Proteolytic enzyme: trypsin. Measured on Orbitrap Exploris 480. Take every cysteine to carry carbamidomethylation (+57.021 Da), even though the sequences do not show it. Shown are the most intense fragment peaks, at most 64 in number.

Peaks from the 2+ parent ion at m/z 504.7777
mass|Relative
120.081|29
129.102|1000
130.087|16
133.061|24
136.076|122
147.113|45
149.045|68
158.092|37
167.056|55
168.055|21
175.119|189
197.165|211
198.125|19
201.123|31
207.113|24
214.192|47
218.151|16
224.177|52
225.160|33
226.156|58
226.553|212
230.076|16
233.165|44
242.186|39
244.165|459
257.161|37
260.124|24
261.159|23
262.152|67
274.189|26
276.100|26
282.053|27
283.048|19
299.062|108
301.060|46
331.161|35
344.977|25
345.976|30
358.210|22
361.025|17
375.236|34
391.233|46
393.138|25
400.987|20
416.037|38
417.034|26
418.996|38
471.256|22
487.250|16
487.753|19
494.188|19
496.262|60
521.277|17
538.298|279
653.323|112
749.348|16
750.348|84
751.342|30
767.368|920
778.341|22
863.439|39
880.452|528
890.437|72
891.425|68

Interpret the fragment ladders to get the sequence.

The precursor appears at m/z 504.7777 with charge 2+; its neutral mass is 1007.541 Da.

y series, read from the C-terminus, beginning at water plus a proton (19.018):
y1 175.119: +156.101 = R
y2 274.189: +99.070 = V
y3 375.236: +101.047 = T
y4 538.298: +163.062 = Y
y5 653.323: +115.025 = D
y6 767.368: +114.045 = N
y7 880.452: +113.084 = L/I
Last y ion to MH+: 128.10 = K

Series: b; read from: N-terminus; start: a proton (1.007):
b2 242.186: +241.179 = a gap (could be K + L/I, in either order)
b4 471.256: +229.070 = a gap (could be D + N, in either order)

KINDYTVR, calculated mass 1007.540 Da, is the peptide that was matched. Caveat: nothing in these steps tells L from I.

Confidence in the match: 99%
Ion assignments:
ion	m/z
y1	175.119
y2	274.189
y3	375.236
y4	538.298
y5	653.323
y6	767.368
y7	880.452
b2	242.186
b4	471.256
y1-NH3	158.092
y2-NH3	257.161
y3-NH3	358.210
y4-NH3	521.277
y6-NH3	750.348
b2-H2O	224.177
b2-NH3	225.160
a2	214.192
precursor-NH3 2+	496.262
int TV	201.123
int ND	230.076
int NDY	393.138
int NDYT	494.188
Y immonium	136.076